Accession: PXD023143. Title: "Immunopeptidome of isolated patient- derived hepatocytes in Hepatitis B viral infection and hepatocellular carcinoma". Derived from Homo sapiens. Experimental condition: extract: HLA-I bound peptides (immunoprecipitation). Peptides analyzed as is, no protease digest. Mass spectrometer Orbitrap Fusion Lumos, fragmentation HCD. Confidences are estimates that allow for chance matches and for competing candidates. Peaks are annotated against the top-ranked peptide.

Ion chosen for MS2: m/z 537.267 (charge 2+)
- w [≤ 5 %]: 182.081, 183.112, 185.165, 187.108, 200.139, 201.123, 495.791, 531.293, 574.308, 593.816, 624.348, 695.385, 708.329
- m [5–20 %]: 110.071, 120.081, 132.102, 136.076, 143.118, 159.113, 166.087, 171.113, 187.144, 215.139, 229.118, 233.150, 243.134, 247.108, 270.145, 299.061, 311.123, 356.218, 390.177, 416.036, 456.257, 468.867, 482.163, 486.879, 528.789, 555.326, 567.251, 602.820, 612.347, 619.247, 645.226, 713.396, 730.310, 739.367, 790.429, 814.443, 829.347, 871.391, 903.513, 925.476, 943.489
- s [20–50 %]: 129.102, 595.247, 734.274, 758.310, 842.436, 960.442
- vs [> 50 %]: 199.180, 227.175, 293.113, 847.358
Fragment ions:
390.177: y3 +HYA
619.247: y5 +ND
734.274: y6 +D
847.358: y7 +L
960.442: y8 +L
227.175: b2 +IL
829.347: y7-H2O
199.180: a2
201.123: int(LD-CO)
229.118: int(LD)
482.163: int(DNDH)
110.071: imm H
136.076: imm Y
Proposed peptide: ILLDNDHYA, probability 0.99
Modifications: none | Molecular formula: C48H72N12O16 | Theoretical neutral mass: 1072.5189 Da | Cleavages seen: 5 of 8 | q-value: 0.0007 | Protein match: Lon protease homolog 2, peroxisomal (LONP2, Q86WA8) | Residues: 337-345 | Taxon: Homo sapiens | Order not shown by the fragments: N5-D6, H7-A9